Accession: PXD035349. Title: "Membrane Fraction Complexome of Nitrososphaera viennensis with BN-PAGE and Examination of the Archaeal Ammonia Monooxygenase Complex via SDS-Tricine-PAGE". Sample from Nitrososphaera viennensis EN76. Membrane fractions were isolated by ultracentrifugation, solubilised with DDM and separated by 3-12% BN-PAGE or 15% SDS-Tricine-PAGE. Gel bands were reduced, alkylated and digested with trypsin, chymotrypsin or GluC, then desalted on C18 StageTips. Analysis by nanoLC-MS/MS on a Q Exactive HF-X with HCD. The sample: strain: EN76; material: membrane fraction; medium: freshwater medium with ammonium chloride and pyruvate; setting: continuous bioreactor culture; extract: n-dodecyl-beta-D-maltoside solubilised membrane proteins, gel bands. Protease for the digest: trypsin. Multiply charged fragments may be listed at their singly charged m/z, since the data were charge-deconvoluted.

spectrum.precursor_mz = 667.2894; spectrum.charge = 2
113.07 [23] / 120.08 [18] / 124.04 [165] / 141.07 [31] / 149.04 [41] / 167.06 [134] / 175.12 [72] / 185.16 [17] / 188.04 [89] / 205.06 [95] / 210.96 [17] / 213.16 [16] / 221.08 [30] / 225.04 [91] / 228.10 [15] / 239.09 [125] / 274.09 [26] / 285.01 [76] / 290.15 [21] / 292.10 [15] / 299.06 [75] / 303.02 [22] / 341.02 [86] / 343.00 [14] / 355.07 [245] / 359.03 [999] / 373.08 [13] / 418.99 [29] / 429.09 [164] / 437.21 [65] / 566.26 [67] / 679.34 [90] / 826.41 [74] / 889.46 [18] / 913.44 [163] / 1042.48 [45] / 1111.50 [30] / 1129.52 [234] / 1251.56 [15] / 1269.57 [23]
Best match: GM[Oxidation]SESFLEFDR (confidence 99%)
Modified residues: oxidation on M2
Share of listed intensity explained: 30%
Bond coverage: 9 of 10
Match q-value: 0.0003
Protein: histidine kinase (NVIE_026350, A0A060HK76)
Position in protein: 156-166
Neutral mass: 1332.564 Da
Fragment ions: [(175.12, "y1"), (290.15, "y2"), (437.21, "y3"), (566.26, "y4"), (679.34, "y5"), (826.41, "y6"), (913.44, "y7"), (1042.48, "y8"), (1129.52, "y9"), (205.06, "b2"), (292.10, "b3"), (1111.50, "y9-18"), (141.07, "b2-64"), (228.10, "b3-64"), (274.09, "b3-18"), (120.08, "Imm-F")]